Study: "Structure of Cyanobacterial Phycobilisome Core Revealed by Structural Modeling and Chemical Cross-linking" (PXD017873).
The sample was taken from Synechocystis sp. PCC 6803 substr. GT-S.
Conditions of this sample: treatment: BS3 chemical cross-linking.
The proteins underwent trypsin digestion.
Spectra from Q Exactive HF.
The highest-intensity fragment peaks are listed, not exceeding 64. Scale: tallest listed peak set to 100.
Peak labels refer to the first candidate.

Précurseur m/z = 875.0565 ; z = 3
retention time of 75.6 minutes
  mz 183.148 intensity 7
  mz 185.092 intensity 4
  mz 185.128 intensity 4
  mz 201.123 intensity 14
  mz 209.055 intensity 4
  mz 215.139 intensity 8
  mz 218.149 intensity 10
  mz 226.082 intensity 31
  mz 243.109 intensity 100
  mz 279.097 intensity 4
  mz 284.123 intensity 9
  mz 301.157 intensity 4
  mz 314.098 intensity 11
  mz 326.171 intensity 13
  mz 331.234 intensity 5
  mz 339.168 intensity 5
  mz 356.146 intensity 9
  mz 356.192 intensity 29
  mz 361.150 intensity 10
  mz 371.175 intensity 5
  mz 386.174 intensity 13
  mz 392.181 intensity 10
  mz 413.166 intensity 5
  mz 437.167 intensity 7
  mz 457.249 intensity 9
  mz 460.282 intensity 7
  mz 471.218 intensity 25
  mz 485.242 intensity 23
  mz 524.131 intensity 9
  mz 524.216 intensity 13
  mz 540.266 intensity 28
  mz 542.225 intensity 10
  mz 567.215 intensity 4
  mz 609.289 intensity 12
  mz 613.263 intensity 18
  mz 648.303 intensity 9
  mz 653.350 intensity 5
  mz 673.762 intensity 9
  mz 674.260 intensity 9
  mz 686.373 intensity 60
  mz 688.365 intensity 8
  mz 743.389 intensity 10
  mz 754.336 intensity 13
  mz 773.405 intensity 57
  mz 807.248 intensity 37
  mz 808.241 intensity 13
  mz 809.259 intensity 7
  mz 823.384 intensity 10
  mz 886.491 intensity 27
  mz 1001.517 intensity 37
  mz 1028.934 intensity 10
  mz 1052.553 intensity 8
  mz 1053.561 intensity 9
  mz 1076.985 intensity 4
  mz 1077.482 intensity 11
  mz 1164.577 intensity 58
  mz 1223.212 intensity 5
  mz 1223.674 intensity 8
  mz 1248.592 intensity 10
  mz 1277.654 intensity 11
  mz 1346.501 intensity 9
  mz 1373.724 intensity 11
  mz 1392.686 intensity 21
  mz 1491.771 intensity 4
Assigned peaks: SP internal 185.092; LA internal 185.128; y2-NH3 201.123; y2 218.149; b2-NH3 226.082; b2 243.109; YD internal 279.097; PGE internal 284.123; IDP internal 326.171; y3 331.234; b3-NH3 339.168; PEE internal 356.146; b3 356.192; DIY internal 392.181; y4 460.282; b4 471.218; PEELA internal 540.266; y6 686.373; b7 754.336; y7 773.405; y8 886.491; y9 1001.517; y19^2 1076.985; y19^2 M+1 1077.482; y10 1164.577; y11 1277.654; b12 1346.501; y12 1392.686; y13 1491.771
Best match: NQIDPGEPLDVDIYDLSPEELAK with an iron(III) ion in place of three protons (+52.911 Da); the site is not settled
Certainty: probable
Alternative assignments: none in contention
Protein match: Glutamine synthetase (glnA, P77961)
Taxon: Synechocystis sp.